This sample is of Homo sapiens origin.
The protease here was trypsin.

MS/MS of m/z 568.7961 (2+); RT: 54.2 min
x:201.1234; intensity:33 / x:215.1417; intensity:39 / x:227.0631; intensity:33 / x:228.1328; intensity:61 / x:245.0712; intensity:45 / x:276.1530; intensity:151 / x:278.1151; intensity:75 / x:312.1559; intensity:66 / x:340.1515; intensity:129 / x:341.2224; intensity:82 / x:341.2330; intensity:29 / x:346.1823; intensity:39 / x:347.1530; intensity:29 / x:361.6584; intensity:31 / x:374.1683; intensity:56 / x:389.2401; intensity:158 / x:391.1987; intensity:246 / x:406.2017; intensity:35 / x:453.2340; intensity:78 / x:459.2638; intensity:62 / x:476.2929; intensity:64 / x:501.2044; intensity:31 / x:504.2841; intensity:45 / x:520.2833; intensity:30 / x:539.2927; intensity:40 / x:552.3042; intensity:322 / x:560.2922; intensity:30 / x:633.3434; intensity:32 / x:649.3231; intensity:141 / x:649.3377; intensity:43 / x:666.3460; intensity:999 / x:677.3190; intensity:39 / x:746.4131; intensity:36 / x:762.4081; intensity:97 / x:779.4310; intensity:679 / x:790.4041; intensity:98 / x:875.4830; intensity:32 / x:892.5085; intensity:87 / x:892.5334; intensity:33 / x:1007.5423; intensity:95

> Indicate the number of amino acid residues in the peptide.
Length: 9 residues.

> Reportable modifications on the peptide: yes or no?
No modifications to list.

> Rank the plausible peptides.
#1 EDILNYLEK (very high)

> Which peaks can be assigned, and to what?
666.3460 = y5 | 779.4310 = y6 | 552.3042 = y4 | 391.1987 = int(LNY) | 389.2401 = y3 | 276.1530 = y2 | 649.3231 = y5-NH3 | 340.1515 = b3-H2O | 762.4081 = y6-NH3 | 1007.5423 = y8 | 892.5085 = y7 | 453.2340 = b4-H2O | 278.1151 = int(NY) | 228.1328 = int(LN) | 504.2841 = int(ILNY) | 875.4830 = y7-NH3

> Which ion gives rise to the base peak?
The signal at m/z 666.3460 is annotated y5: the last 5 residues (NYLEK), charge 1+.